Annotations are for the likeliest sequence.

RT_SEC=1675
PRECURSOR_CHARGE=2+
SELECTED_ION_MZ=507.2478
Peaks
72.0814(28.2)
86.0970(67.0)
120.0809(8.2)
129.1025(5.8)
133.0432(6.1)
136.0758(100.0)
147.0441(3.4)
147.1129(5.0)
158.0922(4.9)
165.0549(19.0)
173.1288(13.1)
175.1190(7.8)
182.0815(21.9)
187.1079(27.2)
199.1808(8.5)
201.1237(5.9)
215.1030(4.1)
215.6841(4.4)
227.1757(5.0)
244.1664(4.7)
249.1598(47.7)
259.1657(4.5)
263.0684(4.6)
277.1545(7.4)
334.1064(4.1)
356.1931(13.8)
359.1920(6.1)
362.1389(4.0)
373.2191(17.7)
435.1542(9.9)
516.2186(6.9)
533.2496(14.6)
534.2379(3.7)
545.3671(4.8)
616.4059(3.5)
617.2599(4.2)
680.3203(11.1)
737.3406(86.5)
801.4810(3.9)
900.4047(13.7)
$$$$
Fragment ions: y1 175.1190; y3 373.2191; y4 533.2496; y5 680.3203; y6 737.3406; y7 900.4047; b2 277.1545; y1-17 158.0922; y3-17 356.1931; y4-17 516.2186; a2 249.1598; imm(L/I) 86.0970; imm(F) 120.0809; imm(C(cam)) 133.0432; imm(Y) 136.0758
Putative peptide: LYGFC[Carbamidomethyl]PTR
Estimated confidence: 99%
Also possible: n/a
PTMs: carbamidomethylation on C5
Formula: C46H68N12O12S
Monoisotopic mass: 1012.4800 Da
Mass error: +1.0 ppm
Cleavages seen: 6 of 7
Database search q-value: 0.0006
Organism: Mus musculus
Order taken from the database: P6-T7

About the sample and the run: Origin (species): Mus musculus. The sample: strain: C57BL/6; material: knee joint cartilage; health: osteoarthritis (anterior cruciate ligament transection). Digestion protease: trypsin. Measurements were performed with Q Exactive HF as the instrument.